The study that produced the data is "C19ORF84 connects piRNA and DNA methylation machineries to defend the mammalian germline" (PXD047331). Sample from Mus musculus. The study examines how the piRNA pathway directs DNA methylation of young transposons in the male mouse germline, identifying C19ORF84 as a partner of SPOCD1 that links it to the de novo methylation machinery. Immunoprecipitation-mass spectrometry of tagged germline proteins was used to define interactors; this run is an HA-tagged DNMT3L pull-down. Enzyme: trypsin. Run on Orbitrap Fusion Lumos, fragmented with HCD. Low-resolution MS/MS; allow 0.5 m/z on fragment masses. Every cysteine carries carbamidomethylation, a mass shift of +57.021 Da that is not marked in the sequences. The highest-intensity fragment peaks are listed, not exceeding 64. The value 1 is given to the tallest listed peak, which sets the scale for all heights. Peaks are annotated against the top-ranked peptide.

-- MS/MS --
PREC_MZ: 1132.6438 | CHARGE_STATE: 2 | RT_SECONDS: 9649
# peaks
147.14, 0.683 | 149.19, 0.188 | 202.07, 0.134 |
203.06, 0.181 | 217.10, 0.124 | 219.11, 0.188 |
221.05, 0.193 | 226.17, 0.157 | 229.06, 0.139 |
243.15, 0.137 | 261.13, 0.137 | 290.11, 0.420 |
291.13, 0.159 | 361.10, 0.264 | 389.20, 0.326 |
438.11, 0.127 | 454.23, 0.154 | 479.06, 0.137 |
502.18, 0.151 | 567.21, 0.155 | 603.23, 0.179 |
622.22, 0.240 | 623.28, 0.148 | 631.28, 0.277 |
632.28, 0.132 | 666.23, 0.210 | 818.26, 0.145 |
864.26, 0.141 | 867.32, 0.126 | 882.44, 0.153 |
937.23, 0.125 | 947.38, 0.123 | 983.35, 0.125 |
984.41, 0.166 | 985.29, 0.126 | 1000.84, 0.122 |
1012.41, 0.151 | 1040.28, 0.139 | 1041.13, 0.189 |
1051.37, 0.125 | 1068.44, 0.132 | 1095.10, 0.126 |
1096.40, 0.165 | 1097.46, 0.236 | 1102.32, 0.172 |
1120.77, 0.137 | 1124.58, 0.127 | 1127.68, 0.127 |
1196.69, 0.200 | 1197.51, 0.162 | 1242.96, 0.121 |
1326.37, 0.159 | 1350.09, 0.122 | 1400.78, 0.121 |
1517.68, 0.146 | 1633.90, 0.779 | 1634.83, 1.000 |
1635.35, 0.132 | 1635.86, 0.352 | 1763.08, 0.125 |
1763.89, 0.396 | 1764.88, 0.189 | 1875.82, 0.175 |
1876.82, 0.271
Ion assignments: 219.11 b_2, 229.06 y_2, 290.11 b_3, 361.10 a_4, 389.20 b_4, 454.23 y_4, 502.18 b_5, 603.23 a_6, 622.22 y_6, 631.28 b_6, 632.28 b_6 isotope, 984.41 y_9, 985.29 y_9 isotope, 1051.37 b_10-NH3, 1068.44 b_10, 1097.46 y_10, 1196.69 y_11, 1197.51 y_11 isotope, 1633.90 y_15, 1763.08 y_16, 1875.82 y_17
Candidates, best first:
#1 AM[+15.9949]AVLEPLQVVITNFPAPKPL (0.99)
PTMs: oxidation on M2; Formula: C106H174N24O28S; Monoisotopic mass: 2263.2650 Da; Intensity explained: 36%; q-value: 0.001; Protein match: Glutamine--tRNA ligase (Qars1, Q8BML9); Species: Mus musculus; Observed mass: 2263.273 Da